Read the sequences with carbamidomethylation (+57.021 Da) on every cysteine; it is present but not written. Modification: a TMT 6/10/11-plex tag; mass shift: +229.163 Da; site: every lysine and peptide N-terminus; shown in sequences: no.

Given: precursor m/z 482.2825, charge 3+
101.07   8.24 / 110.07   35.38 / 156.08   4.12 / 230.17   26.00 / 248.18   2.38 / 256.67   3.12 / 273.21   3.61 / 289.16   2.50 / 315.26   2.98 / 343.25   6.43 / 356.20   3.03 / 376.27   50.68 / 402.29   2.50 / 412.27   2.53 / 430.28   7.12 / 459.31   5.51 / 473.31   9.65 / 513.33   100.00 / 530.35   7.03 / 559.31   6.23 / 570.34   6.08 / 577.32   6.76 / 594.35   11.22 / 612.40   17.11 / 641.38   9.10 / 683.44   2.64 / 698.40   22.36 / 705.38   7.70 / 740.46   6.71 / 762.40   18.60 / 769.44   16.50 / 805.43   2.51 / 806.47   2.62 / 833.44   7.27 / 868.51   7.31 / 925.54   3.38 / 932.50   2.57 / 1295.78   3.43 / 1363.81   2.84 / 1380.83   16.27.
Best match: LSM(ox)QGAVHK
Probability: 99%
PTMs: oxidation on M3
Theoretical neutral mass: 1443.8274 Da
Intensity explained: 81%
Cleavages seen: 8 of 8
Annotation:
m/z 513.33: y2
m/z 376.27: y1
m/z 110.07: H immonium
m/z 230.17: tag ion
m/z 698.40: b5-CH4SO
m/z 762.40: b5
m/z 612.40: y3
m/z 769.44: b6-CH4SO
m/z 641.38: b4-CH4SO
m/z 101.07: Q immonium
m/z 705.38: b4
m/z 868.51: b7-CH4SO
m/z 833.44: b6
m/z 430.28: b2
m/z 577.32: b3
m/z 740.46: y5
m/z 343.25: b1
m/z 559.31: b3-H2O
m/z 315.26: a1
m/z 683.44: y4
m/z 932.50: b7
m/z 412.27: b2-H2O
m/z 402.29: a2

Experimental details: The sample analysed here came from Nematostella vectensis. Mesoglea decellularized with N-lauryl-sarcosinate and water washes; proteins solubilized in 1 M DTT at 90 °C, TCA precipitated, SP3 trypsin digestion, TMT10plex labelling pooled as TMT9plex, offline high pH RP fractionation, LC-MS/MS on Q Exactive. Recorded for this sample: material: decellularized mesoglea (extracellular matrix). Proteolysis was carried out with trypsin. The experiment used Q Exactive as its mass spectrometer.